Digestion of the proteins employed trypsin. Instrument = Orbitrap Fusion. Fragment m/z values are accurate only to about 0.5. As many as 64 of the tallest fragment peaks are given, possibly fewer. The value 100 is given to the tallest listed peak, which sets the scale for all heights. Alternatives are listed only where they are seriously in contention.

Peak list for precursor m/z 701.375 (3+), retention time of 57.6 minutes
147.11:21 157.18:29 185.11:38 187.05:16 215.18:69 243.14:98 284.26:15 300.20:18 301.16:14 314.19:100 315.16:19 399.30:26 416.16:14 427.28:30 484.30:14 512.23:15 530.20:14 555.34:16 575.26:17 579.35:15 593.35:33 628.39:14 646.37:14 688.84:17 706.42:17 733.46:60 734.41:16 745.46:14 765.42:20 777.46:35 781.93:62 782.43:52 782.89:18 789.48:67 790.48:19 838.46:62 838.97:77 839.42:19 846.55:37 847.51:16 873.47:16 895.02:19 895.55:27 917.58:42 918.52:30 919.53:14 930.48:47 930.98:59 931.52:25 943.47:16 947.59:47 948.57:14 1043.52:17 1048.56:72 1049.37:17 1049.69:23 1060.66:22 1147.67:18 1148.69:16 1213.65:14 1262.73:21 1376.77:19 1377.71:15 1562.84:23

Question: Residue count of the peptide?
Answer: Residue count: 19.

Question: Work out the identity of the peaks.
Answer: 147.11 y(1)+; 215.18 a(2)+; 243.14 b(2)+; 314.19 b(3)+; 399.30 a(4)+; 427.28 b(4)+; 579.35 b(6)-H2O+; 593.35 b(11)++; 628.39 y(5)-H2O+; 646.37 y(5)+; 688.84 y(12)++; 733.46 y(6)+; 734.41 y(6)+ isotope; 781.93 y(14)++; 838.46 y(15)++; 846.55 y(7)+; 847.51 y(7)+ isotope; 895.02 y(16)++; 917.58 y(8)+; 918.52 y(8)+ isotope; 930.98 y(17)++; 1048.56 y(9)+; 1049.37 y(9)+ isotope; 1147.67 y(10)+; 1148.69 y(10)+ isotope; 1262.73 y(11)+; 1376.77 y(12)+; 1377.71 y(12)+ isotope; 1562.84 y(14)+

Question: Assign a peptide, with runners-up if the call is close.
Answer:
- IEAILGENDVMAISEELKK (99%)

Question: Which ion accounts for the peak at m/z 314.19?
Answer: The ion at m/z 314.19 is b(3)+, corresponding to the first 3 residues (IEA), charge 1+.

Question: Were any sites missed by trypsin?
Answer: 1 missed: after K18.

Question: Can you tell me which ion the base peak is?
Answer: m/z 314.19 is identified as b(3)+, representing the first 3 residues (IEA), charge 1+.